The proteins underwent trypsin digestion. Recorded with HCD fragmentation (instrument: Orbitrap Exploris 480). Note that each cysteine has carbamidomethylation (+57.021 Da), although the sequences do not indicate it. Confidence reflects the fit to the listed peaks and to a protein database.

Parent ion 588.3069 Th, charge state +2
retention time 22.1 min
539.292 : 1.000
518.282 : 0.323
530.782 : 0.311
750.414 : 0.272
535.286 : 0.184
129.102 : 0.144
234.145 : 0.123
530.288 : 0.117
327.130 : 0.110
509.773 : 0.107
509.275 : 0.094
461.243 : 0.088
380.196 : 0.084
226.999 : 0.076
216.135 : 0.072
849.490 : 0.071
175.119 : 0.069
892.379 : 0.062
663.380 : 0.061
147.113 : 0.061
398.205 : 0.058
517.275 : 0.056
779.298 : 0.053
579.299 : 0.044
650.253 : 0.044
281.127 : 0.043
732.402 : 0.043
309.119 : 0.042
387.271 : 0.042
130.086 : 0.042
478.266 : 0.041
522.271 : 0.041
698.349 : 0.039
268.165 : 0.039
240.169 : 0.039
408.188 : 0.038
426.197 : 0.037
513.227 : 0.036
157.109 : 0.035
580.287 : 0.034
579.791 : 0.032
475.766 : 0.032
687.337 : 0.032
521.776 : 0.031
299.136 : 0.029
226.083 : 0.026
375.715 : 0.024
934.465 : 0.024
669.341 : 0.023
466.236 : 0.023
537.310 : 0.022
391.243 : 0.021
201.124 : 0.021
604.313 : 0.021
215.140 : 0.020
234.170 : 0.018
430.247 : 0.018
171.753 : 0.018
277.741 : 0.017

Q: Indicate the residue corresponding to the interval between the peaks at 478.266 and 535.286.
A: Peak-to-peak difference 57.020; matches glycine (G), residue mass 57.021.

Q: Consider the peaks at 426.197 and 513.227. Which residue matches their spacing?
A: The gap amounts to 87.030; the matching residue is serine (S) at residue mass 87.032.

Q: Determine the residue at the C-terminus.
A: It is lysine (K).

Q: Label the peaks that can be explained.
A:
129.102 y1-18
130.086 y1-17
147.113 y1
216.135 y2-18
226.083 b2
234.145 y2
299.136 a3
309.119 b3-18
327.130 b3
375.715 y7^2
398.205 b8^2
408.188 b4-18
426.197 b4
430.247 internal KGPF
461.243 y4-17
475.766 y9^2
478.266 y4
513.227 b5
517.275 y5-18
535.286 y5
579.299 precursor-18^2
579.791 precursor-17^2
580.287 precursor-17^2 M+1
663.380 y6
698.349 b7
732.402 y7-18
750.414 y7
849.490 y8

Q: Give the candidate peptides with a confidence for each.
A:
1. [Gln->pyro-Glu]-QNTVSKGPFSK (99%)

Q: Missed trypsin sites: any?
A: 1, after K6.